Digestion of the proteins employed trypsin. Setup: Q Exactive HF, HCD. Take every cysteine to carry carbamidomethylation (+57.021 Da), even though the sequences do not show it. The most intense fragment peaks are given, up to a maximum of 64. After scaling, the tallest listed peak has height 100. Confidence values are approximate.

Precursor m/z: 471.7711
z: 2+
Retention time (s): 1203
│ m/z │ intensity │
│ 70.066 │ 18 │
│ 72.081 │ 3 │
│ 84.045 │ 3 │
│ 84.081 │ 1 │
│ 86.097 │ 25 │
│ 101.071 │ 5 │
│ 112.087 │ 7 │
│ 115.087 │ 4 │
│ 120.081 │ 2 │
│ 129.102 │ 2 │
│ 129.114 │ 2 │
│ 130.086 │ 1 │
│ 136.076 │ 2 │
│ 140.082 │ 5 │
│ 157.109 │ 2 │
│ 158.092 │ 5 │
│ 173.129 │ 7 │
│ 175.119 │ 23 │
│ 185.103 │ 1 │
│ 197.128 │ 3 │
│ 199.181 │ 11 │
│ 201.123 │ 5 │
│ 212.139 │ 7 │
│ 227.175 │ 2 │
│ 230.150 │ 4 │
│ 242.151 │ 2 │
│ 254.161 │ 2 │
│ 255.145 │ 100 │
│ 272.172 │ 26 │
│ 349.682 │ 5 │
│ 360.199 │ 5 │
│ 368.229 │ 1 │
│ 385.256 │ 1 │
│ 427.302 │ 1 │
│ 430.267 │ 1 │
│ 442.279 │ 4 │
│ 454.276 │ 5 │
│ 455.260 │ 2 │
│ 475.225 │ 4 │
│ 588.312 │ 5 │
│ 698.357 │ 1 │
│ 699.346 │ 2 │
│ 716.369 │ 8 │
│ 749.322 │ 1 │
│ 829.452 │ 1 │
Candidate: LLQIDNAR
Confidence: about even
Other contenders: ILQIDNAR (about even)
Observed mass: 941.528 Da
Interpreted peaks (best match): y1 = 175.119; y3 = 360.199; y4 = 475.225; y5 = 588.312; y6 = 716.369; y7 = 829.452; b2 = 227.175; y1-H2O = 157.109; y1-NH3 = 158.092; y6-H2O = 698.357; y6-NH3 = 699.346; y6-H2O++ = 349.682; a2 = 199.181; immonium Q-NH3 = 84.045; immonium L/I = 86.097; immonium Q = 101.071; immonium R-NH3 = 112.087; immonium R = 129.114